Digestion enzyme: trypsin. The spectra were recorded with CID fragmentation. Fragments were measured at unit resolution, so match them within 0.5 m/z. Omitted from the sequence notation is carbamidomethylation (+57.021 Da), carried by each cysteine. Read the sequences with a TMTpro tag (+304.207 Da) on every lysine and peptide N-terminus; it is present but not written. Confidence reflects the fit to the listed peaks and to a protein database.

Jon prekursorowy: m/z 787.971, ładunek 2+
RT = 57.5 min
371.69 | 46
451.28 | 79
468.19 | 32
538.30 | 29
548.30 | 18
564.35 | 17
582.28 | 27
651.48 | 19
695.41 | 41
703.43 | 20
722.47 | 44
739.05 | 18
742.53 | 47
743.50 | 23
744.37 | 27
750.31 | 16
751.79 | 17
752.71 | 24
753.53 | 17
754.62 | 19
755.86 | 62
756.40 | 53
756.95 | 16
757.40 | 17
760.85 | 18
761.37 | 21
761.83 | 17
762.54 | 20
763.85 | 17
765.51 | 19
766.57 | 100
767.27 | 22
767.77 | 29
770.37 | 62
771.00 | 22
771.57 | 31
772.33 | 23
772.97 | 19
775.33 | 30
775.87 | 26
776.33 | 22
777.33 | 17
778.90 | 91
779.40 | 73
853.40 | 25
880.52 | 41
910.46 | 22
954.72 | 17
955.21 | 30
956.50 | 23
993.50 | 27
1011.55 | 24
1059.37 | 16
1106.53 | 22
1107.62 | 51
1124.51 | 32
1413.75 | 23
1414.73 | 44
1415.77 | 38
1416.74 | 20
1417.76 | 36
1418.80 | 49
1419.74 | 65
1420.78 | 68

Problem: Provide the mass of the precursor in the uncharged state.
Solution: By the relation M = (m/z − 1.00728) × 2, M is 1573.927 Da.

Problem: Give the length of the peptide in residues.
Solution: It contains 9 residues.

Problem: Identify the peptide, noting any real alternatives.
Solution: YNLSAGTIK
Confidence in the match: 0.99

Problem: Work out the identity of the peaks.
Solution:
y1: 451.28
y2: 564.35
y4: 722.47
y6: 880.52
y8: 1107.62
b1: 468.19
b2: 582.28
b3: 695.41
b5: 853.40
b6: 910.46
b7: 1011.55
b8: 1124.51
b8-H2O: 1106.53
y7 or b7-H2O: 993.50
prec-H2O++: 778.90

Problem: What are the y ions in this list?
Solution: y1, y2, y4, y6 and y8.

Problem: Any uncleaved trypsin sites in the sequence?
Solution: No missed sites.

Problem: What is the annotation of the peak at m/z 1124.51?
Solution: It is b8 at m/z 1124.51: the first 8 residues (YNLSAGTI), charge 1+.

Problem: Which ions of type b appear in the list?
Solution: b1, b2, b3, b5, b6, b7 and b8.